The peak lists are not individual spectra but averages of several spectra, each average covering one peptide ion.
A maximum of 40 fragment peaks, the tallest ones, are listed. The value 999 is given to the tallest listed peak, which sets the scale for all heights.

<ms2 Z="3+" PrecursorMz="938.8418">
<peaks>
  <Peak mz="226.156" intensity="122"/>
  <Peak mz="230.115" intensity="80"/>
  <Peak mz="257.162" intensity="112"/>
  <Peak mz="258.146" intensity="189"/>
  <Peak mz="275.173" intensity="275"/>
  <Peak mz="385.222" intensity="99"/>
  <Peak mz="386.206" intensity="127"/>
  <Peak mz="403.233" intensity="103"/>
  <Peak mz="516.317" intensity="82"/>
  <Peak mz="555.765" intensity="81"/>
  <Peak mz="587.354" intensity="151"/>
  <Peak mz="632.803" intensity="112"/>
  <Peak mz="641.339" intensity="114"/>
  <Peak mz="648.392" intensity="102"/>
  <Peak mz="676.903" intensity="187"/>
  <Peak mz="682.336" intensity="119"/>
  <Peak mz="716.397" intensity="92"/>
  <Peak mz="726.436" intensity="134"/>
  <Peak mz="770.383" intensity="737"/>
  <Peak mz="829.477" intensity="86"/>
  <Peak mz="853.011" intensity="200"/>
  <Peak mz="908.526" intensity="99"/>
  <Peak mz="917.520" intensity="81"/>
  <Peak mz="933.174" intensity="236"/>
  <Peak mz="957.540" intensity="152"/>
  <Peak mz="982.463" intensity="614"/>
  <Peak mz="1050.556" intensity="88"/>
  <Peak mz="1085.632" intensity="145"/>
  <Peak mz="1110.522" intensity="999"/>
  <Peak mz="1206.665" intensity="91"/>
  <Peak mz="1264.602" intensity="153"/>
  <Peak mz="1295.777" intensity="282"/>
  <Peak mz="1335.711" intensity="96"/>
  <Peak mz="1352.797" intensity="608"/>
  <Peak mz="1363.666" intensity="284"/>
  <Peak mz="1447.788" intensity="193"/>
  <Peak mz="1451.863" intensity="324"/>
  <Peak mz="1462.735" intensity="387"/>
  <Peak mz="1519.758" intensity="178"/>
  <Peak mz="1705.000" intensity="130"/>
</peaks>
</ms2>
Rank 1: NAREGIEPDQPGVVGPIKQIEALQQK (prob. 99%)
Modified residues: none
Theoretical neutral mass: 2813.5036 Da
Share of listed intensity explained: 91%
Bond coverage: 16 of 25
Source protein: Aconitate hydratase B (acnB, P36683)
Species: Escherichia coli
Peak labels: 257.162 y2-H2O | 258.146 y2-NH3 | 275.173 y2 | 385.222 y3-H2O | 386.206 y3-NH3 | 403.233 y3 | 516.317 y4 | 555.765 b10++ | 587.354 y5 | 632.803 b12++ | 641.339 b6 | 648.392 y11++ | 676.903 y12++ | 682.336 b13++ | 716.397 y6 | 726.436 y13++ | 770.383 b7 | 829.477 y7 | 853.011 y16++ | 908.526 y17-NH3++ | 933.174 parent-NH3+++ | 957.540 y8 | 982.463 b9 | 1085.632 y9 | 1110.522 b10 | 1264.602 b12 | 1295.777 y11 | 1352.797 y12 | 1363.666 b13 | 1451.863 y13 | 1462.735 b14 | 1519.758 b15 | 1705.000 y16

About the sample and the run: Source species: Escherichia coli. Fragmentation | HCD.